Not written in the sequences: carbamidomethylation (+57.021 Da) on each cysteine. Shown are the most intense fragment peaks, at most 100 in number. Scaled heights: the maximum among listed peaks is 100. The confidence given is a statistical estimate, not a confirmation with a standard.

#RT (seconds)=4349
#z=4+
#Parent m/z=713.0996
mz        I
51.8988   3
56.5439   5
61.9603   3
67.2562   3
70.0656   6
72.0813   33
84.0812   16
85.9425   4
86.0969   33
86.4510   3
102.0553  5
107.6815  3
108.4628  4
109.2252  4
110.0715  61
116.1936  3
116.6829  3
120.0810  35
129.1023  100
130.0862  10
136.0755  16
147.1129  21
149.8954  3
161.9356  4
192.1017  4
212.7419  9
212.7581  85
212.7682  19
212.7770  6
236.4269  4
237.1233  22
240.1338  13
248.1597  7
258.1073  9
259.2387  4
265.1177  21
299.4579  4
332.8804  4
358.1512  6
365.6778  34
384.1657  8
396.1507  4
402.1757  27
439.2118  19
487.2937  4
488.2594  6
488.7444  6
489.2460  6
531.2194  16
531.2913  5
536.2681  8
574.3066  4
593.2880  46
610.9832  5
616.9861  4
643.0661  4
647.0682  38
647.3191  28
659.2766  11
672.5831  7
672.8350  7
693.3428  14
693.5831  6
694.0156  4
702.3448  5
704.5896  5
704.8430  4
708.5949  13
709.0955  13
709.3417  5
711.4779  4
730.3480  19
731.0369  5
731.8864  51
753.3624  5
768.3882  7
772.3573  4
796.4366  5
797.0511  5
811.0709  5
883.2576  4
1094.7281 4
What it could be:
- YTHEQIGGDEEKPLYLVFHGGSGSTK	secure, 99%
Modifications: none
Chemical formula: C127H189N33O42
Error: +0.9 ppm
Explained intensity: 70%
Bond coverage: 14 of 25
Organism: Cryptococcus neoformans
Measured neutral mass: 2848.369 Da
Stretches of unproven order: Y1-T2, G7-D9, E10-K12, P13-L16, G21-S24
Assignments: 70.07 -> imm. P; 72.08 -> imm. V; 84.08 -> imm. K-NH3; 86.10 -> imm. L/I; 102.06 -> imm. E; 110.07 -> imm. H; 120.08 -> imm. F; 129.10 -> y1-H2O; 130.09 -> y1-NH3; 136.08 -> imm. Y; 147.11 -> y1; 237.12 -> a2; 248.16 -> y2; 258.11 -> internal EQ; 265.12 -> b2; 365.68 -> y8^2; 384.17 -> b3-H2O; 402.18 -> b3; 439.21 -> y9^2; 487.29 -> internal PLYL; 488.26 -> y14^3; 488.74 -> y10^2; 489.25 -> y10^2 iso1; 531.22 -> b4; 536.27 -> y6; 593.29 -> y7; 616.99 -> y17^3; 647.07 -> y24^4; 647.32 -> y24^4 iso1; 659.28 -> b5; 693.34 -> y20^3; 708.59 -> p-H2O^4; 730.35 -> y8; 731.04 -> y21^3; 731.89 -> y14^2; 772.36 -> b6

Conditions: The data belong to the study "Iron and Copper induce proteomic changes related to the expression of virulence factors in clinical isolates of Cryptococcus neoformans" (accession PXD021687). Organism(s): Cryptococcus neoformans VNI. Sample details: strain: clinical isolate 2807 (VNI); material: cytoplasmic protein extract of yeast cells; medium: minimal medium. Cleavage enzyme: trypsin. Instrument of acquisition: Q Exactive HF.